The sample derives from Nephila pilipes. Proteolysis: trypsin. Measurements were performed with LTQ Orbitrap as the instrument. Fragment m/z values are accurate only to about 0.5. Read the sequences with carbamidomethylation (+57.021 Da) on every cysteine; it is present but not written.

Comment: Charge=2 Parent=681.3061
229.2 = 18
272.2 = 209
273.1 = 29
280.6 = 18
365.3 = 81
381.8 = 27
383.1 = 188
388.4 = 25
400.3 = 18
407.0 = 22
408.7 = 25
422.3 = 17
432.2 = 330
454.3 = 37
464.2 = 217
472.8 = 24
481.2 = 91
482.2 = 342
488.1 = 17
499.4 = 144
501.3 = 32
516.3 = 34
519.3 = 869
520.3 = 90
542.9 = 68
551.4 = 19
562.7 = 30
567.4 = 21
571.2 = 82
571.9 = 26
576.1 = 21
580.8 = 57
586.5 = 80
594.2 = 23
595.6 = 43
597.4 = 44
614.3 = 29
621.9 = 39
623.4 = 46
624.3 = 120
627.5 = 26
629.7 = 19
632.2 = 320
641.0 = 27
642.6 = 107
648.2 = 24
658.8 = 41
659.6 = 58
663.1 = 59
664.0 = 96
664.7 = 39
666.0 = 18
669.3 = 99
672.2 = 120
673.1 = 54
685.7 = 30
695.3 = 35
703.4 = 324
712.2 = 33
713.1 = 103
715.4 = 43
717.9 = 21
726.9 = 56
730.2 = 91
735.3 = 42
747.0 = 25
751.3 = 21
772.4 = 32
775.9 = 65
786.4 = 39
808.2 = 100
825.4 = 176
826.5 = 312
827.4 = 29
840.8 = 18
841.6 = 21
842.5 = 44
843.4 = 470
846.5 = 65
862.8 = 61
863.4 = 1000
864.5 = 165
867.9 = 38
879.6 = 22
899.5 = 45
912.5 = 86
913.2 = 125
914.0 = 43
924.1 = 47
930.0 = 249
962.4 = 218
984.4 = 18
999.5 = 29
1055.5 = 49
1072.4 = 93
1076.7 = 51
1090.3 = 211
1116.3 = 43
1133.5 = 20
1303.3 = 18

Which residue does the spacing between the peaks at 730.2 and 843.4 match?
A gap of 113.2 fits leucine or isoleucine (L/I), residue mass 113.1.

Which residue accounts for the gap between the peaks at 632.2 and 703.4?
A difference of 71.2 is observed; it matches alanine (A), residue mass 71.0.

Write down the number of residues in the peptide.
A total of 14 residues.

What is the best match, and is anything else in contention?
GGGGGNVCAISCPR
Certainty: confident

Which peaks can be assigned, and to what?
* 272.2 = y2 +PR
* 432.2 = y3 +C
* 519.3 = y4 +S
* 632.2 = y5 +I
* 703.4 = y6 +A
* 863.4 = y7 +C
* 962.4 = y8 +V
* 567.4 = y10++ +GN
* 624.3 = y12++ +GG
* 229.2 = b4
* 499.4 = b7 +GNV
* 730.2 = b9 +CA
* 843.4 = b10 +I
* 1090.3 = b12 +SC
* 501.3 = y4-H2O
* 614.3 = y5-H2O
* 383.1 = b6-NH3
* 481.2 = b7-H2O
* 825.4 = b10-H2O
* 826.5 = b10-NH3
* 912.5 = b11-H2O
* 1072.4 = b12-H2O
* 482.2 = b7-NH3 or y8++
* 672.2 = p-H2O++
* 520.3 = y4 13C
* 827.4 = b10-NH3 13C
* 864.5 = y7 13C

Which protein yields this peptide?
Spider silk-constituting element SpiCE-NMa2A4 (SpiCE-NMa2A4, A0A8X6UKR5), residues 143 to 156.

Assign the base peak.
Identity of m/z 863.4: y7 - the last 7 residues (CAISCPR), charge 1+.

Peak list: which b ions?
b4, b7, b9, b10 and b12.